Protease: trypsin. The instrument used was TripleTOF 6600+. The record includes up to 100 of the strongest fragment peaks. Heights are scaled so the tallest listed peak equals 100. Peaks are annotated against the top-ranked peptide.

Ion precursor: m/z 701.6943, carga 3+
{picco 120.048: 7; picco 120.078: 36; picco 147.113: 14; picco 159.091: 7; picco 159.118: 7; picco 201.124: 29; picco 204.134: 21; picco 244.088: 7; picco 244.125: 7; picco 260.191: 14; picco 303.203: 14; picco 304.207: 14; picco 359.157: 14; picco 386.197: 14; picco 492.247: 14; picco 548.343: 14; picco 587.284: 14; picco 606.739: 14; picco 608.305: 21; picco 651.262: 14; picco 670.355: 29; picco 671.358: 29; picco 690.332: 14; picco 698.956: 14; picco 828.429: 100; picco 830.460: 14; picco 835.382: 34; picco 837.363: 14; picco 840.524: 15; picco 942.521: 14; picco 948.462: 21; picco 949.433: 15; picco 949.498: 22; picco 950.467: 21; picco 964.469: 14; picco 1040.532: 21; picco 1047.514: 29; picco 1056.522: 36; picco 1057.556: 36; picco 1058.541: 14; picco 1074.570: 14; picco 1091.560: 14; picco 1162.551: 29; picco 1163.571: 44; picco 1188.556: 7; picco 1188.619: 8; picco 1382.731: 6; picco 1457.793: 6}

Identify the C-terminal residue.
Lysine (K)

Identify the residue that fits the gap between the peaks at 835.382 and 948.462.
The gap equals 113.080 and corresponds to leucine or isoleucine (L/I), which has a residue mass of 113.084.

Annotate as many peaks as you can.
147.113 is y1; 204.134 is y2; 303.203 is y3; 670.355 is y6; 828.429 is y8; 1056.522 is y10; 835.382 is b7; 948.462 is b8; 1162.551 is b10; 950.467 is b17(2+); 359.157 is DKD internal

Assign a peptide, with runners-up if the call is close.
AIDKDEYLVDIGTGYFVGK
Est. probability: 99%
Competing matches: -

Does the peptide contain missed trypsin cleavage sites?
1 in total, after K4.

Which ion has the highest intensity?
Identity of m/z 828.429: y8 - the last 8 residues (GTGYFVGK), charge 1+.

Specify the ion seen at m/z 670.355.
mz=670.355; ion=y6; description=the last 6 residues (GYFVGK), charge 1+